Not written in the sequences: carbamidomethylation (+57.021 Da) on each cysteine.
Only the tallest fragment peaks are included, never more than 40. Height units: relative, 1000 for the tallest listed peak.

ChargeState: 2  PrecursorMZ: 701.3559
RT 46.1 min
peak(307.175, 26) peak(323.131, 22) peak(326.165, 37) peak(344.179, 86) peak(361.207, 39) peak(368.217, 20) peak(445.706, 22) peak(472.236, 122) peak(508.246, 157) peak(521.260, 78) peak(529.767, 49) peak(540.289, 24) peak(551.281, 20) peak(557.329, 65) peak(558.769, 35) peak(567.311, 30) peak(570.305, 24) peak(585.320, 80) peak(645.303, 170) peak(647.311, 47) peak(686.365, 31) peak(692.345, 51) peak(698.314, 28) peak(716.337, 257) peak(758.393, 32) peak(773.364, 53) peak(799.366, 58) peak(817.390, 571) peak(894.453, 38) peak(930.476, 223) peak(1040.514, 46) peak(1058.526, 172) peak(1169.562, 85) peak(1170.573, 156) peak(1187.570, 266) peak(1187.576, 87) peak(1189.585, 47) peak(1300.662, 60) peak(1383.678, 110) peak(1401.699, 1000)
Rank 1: TLEQITAHFEGR 0.99
Molecular formula: C61H96N18O20; Calculated mass: 1400.7048 Da; Error: -5.4 ppm; Backbone bonds with an ion: 9 of 11; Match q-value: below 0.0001; Organism: Bos taurus
What each peak is:
326.165 → b3-H2O
344.179 → b3
472.236 → b4
508.246 → y4
521.260 → y9-NH3(2+)
529.767 → y9(2+)
567.311 → b5-H2O
585.320 → b5
645.303 → y5
686.365 → b6
692.345 → prec-H2O(2+)
716.337 → y6
799.366 → y7-H2O
817.390 → y7
894.453 → b8
930.476 → y8
1040.514 → y9-H2O
1058.526 → y9
1169.562 → y10-H2O
1170.573 → b10
1187.576 → y10
1300.662 → y11
1401.699 → prec

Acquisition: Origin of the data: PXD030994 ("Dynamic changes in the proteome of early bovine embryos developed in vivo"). In terms of species, the sample is from Bos taurus. Protein cleavage by trypsin. Mass spectrometer: timsTOF Pro.